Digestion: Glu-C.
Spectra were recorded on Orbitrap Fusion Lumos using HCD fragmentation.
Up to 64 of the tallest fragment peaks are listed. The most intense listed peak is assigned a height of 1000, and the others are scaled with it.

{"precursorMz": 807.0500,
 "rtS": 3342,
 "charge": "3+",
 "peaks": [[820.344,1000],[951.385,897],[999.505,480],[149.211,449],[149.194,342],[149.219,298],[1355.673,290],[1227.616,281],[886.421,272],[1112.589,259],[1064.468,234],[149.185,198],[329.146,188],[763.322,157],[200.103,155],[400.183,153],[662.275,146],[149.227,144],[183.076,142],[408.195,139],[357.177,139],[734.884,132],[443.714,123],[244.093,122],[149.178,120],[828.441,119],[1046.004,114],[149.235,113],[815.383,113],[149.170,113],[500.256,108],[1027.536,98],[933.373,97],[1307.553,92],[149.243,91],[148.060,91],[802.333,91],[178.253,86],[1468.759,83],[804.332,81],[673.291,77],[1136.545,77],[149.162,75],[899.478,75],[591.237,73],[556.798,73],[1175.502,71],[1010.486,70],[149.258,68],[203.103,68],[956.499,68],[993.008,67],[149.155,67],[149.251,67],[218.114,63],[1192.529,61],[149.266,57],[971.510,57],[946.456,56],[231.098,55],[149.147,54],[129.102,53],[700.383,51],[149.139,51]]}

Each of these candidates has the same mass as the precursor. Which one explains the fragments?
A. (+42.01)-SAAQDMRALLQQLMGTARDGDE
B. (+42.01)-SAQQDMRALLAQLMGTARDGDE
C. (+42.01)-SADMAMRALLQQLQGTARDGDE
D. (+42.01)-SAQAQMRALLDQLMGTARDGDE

Chosen: D ((+42.01)-SAQAQMRALLDQLMGTARDGDE). Matched fragment ions of the b and y series: 16 for A, 16 for B, 7 for C and 28 for D.

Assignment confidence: 99%
Peak annotations: 148.060 -> y1+, 591.237 -> y5+, 662.275 -> y6+, 763.322 -> y7+, 820.344 -> y8+, 951.385 -> y9+, 1064.468 -> y10+, 1192.529 -> y11+, 1307.553 -> y12+, 946.456 -> y17++, 1010.486 -> y18++, 1046.004 -> y19++, 329.146 -> b3+, 400.183 -> b4+, 815.383 -> b7+, 408.195 -> b7++, 886.421 -> b8+, 443.714 -> b8++, 999.505 -> b9+, 500.256 -> b9++, 1112.589 -> b10+, 556.798 -> b10++, 1227.616 -> b11+, 1355.673 -> b12+, 1468.759 -> b13+, 734.884 -> b13++, 993.008 -> b18++, 1136.545 -> b21++, 802.333 -> y8-H2O+, 933.373 -> y9-H2O+, 1175.502 -> y11-NH3+, 183.076 -> b2-H2O+, 971.510 -> a9+, 200.103 -> int. AQ, 244.093 -> int. DQ, 357.177 -> int. LDQ